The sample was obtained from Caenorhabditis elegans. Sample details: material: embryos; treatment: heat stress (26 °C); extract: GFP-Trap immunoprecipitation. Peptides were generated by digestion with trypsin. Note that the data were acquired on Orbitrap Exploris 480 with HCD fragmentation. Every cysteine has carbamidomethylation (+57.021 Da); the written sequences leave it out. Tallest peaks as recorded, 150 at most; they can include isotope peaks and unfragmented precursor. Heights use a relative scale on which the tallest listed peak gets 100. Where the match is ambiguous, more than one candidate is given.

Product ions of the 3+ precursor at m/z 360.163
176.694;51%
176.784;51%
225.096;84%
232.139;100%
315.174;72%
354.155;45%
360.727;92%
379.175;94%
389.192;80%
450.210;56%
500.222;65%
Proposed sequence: HSFQEAM(+15.99)GR, probability 0.99
PTMs: oxidation on M7; Chemical formula: C44H67N15O15S; Theoretical neutral mass: 1077.4662 Da; Share of listed intensity explained: 65%; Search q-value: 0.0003; From protein: Probable isocitrate dehydrogenase [NAD] subunit beta, mitochondrial (idhb-1, Q93353); Neutral mass: 1077.467 Da
Peak labels: {"232.139": "y2+", "379.175": "y3+", "225.096": "b2+", "315.174": "y3-CH4SO+", "500.222": "b4+", "450.210": "y4+", "354.155": "y6++"}